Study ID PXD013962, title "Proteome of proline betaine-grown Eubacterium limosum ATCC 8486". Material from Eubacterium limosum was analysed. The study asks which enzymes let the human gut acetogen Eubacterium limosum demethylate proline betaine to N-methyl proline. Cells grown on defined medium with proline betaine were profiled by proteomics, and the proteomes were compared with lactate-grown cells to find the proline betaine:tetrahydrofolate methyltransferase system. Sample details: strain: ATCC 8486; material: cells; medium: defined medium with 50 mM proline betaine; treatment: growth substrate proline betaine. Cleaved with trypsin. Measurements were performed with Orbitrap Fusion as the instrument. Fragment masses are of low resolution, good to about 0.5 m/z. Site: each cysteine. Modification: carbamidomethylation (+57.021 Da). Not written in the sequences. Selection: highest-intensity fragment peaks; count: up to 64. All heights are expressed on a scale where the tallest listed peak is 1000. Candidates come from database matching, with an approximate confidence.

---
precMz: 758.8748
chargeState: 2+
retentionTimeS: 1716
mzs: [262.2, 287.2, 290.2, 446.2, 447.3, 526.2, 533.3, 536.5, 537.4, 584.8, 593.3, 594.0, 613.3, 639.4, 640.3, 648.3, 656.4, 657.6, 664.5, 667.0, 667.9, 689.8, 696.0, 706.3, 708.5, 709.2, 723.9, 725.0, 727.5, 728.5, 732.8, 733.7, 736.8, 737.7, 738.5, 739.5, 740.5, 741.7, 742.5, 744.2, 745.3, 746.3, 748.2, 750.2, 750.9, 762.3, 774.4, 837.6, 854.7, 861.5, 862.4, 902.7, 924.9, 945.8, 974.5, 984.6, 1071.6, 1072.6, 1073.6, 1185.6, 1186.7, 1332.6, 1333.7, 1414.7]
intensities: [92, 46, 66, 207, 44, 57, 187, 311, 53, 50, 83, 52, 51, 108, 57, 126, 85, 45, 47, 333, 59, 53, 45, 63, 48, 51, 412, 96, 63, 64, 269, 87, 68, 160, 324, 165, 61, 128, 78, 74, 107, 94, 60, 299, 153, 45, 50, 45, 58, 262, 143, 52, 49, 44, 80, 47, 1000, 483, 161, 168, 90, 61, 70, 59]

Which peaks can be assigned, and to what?
290.2: y2 +DR; 533.3: y4 +NE; 648.3: y5 +D; 762.3: y6 +N; 861.5: y7 +V; 974.5: y8 +L; 1071.6: y9 +P; 536.5: y9++; 1185.6: y10 +N; 593.3: y10++; 1332.6: y11 +F; 667.0: y11++; 446.2: b4; 656.4: b6 +PL; 984.6: b9 +VND; 744.2: y6-H2O; 745.3: y6-NH3; 526.2: b5-NH3; 639.4: b6-NH3; 738.5: b7-NH3; 727.5: a7; 750.2: prec-H2O++; 447.3: b4 isotope; 640.3: b6-NH3 isotope; 657.6: b6 isotope; 739.5: b7-NH3 isotope; 862.4: y7 isotope; 1072.6: y9 isotope; 1186.7: y10 isotope

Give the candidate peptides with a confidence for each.
IAFNPLVNDNEDR
Confidence: firm, 99%

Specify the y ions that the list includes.
y2, y4, y5, y6, y7, y8, y9, y10 and y11.

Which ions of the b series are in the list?
b4, b6 and b9.

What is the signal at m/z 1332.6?
m/z 1332.6: y11, the last 11 residues (FNPLVNDNEDR), charge 1+.